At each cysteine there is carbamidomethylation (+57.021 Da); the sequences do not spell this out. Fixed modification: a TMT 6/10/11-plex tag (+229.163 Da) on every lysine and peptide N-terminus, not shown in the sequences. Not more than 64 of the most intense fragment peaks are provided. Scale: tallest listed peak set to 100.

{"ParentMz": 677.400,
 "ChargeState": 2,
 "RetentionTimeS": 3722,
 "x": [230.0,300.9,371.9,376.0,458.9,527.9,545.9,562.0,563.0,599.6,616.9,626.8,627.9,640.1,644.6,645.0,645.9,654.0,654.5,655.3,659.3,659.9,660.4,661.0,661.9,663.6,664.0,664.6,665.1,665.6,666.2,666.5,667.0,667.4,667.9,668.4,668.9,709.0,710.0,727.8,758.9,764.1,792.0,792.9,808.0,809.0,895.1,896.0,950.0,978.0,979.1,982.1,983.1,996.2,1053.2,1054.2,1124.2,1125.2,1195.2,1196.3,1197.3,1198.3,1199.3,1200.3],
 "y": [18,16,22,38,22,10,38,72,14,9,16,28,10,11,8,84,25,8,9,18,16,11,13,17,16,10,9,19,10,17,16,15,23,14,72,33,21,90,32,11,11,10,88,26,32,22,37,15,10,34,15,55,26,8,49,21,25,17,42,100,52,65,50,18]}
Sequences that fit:
1. AASSVFWK (secure, 99%)
Modifications: only the fixed ones
Calculated monoisotopic mass: 1352.7858 Da
Intensity explained: 53%
Backbone bonds with an ion: 7 of 7
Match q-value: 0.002
Protein match: Divergent protein kinase domain 1C (DIPK1C, Q0P6D2)
Stretches of unproven order: none
Identified fragments: 300.9 -> b1, 371.9 -> b2, 376.0 -> y1, 458.9 -> b3, 527.9 -> b4-H2O, 545.9 -> b4, 562.0 -> y2, 563.0 -> y2 iso1, 645.0 -> b5, 645.9 -> b5 iso1, 667.9 -> prec-H2O^2, 709.0 -> y3, 710.0 -> y3 iso1, 792.0 -> b6, 792.9 -> b6 iso1, 808.0 -> y4, 895.1 -> y5, 896.0 -> y5 iso1, 978.0 -> b7, 979.1 -> b7 iso1, 982.1 -> y6, 983.1 -> y6 iso1, 1053.2 -> y7, 1054.2 -> y7 iso1

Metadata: The specimen is from Homo sapiens. Conditions of this sample: material: lens capsule; fraction: 35% acetonitrile elution step. Digestion of the proteins employed trypsin. Instrument: Orbitrap Fusion, CID. Fragment tolerance: 0.5 m/z.